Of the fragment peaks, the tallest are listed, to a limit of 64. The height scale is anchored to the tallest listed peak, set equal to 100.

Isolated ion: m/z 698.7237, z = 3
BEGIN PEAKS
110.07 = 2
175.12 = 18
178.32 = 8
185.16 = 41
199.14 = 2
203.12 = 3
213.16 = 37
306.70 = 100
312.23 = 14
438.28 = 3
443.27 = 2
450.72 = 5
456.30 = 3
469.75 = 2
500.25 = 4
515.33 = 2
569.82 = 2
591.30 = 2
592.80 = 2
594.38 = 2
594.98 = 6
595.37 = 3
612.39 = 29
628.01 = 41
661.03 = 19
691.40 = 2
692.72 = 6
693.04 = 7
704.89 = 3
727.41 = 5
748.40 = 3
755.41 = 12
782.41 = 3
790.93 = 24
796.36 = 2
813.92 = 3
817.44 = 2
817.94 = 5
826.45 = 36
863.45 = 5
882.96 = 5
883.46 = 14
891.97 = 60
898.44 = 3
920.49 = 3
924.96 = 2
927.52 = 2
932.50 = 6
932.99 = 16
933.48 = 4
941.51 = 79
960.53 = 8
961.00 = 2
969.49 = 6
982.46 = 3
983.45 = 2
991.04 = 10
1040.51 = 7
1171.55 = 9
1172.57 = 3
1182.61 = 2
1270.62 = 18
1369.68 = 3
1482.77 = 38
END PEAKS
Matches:
1) IVVMAATNRPNSIDPALRR: 0.99
Chemical formula: C89H156N30O26S
Mass error: -1.7 ppm
Intensity explained: 84%
Bond coverage: 10 of 18
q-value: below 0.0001
Assignments: {"y(1)": 175.12, "y(5)": 612.39, "y(5)++": 306.70, "y(10)++": 569.82, "y(12)++": 704.89, "y(13)++": 755.41, "y(14)++": 790.93, "y(15)++": 826.45, "y(16)++": 891.97, "y(16)+++": 594.98, "y(17)++": 941.51, "y(17)+++": 628.01, "y(18)++": 991.04, "y(18)+++": 661.03, "b(2)": 213.16, "b(3)": 312.23, "b(4)": 443.27, "b(14)": 1482.77, "b(18)++": 960.53, "y(5)-NH3": 595.37, "y(15)-H2O++": 817.44, "y(15)-NH3++": 817.94, "y(16)-H2O++": 882.96, "y(16)-NH3++": 883.46, "y(17)-H2O++": 932.50, "y(17)-NH3++": 932.99, "b(8)-H2O": 782.41, "a(2)": 185.16, "precursor-H2O+++": 692.72, "precursor-NH3+++": 693.04, "internal-VV": 199.14, "internal-PALR": 438.28}

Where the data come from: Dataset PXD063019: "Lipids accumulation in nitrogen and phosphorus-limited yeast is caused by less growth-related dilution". The study covers Yarrowia lipolytica and Rhodotorula toruloides. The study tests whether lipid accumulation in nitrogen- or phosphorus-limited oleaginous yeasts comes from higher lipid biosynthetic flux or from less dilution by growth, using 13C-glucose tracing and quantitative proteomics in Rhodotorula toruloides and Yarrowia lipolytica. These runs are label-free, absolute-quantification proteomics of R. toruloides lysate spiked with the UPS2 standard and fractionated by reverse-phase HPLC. Conditions of this sample: strain: IFO0880; material: cells; method: label-free data-dependent acquisition, Orbitrap Fusion Lumos. The peptides result from digestion with trypsin. Peptides were fragmented with HCD.